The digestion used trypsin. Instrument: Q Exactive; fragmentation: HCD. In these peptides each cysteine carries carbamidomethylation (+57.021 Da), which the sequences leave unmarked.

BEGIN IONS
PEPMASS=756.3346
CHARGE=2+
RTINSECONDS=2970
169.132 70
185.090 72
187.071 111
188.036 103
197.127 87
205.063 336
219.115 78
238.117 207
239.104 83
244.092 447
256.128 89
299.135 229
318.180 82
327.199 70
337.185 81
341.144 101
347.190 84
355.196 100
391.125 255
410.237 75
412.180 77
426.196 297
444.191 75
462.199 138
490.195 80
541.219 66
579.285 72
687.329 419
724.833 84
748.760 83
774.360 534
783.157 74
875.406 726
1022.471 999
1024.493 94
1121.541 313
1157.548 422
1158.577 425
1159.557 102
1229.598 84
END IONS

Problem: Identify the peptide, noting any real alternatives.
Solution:
#1 GEGM[Oxidation]VFTSPNEAEK - confident

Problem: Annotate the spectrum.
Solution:
- internal SP, 185.09
- b2, 187.07
- internal GM[Oxidation], 205.06
- b3, 244.09
- internal SPN, 299.14
- internal PNE, 341.14
- y3, 347.19
- b4, 391.13
- internal PNEA, 412.18
- b5-CH4SO, 426.20
- a5, 462.20
- b5, 490.20
- internal PNEAE, 541.22
- y6, 687.33
- y7, 774.36
- y8, 875.41
- y9, 1022.47
- y10, 1121.54

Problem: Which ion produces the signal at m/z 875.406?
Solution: It is y8 at m/z 875.406: the last 8 residues (TSPNEAEK), charge 1+.

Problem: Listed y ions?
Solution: y3, y6, y7, y8, y9 and y10.

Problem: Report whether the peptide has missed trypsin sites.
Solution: No, none.